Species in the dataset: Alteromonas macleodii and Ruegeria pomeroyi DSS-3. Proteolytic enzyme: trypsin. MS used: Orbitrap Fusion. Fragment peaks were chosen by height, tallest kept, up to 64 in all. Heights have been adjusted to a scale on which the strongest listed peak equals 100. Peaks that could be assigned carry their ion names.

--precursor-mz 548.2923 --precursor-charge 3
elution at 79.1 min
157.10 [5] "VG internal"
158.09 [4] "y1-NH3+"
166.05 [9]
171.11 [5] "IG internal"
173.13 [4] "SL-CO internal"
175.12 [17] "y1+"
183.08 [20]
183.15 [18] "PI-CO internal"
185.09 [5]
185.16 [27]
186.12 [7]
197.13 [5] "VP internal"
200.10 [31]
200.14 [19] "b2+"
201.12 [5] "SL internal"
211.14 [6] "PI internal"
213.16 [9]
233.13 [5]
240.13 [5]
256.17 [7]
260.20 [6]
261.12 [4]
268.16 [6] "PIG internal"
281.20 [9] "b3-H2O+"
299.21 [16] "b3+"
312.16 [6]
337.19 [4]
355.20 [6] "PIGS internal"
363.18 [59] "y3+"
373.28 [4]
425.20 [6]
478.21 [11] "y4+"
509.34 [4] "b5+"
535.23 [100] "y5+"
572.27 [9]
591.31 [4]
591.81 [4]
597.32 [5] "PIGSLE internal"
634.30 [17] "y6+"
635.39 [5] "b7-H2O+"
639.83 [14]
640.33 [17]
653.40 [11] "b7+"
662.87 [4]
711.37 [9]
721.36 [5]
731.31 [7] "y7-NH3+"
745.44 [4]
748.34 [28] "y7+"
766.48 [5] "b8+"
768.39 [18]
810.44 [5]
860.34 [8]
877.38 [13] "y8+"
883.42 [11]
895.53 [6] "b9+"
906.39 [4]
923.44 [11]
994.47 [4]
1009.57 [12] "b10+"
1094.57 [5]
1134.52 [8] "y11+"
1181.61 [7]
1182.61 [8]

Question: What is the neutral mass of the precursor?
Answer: It comes to 1641.855 Da, via (m/z − 1.00728) × 3.

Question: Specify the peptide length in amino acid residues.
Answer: It has 16 residues.

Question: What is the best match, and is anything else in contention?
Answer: AKVPIGSLENVGDGMR
Posterior probability: 0.99
Also possible: -
Another precursor seems to contribute: AQYPSSFDKEDLLK, charge 3, m/z 547.61; its peaks: b2+ (200.10), y2+ (260.20), y3+ (373.28), y6+ (745.44), y9+ (1094.57), y10+ (1181.61)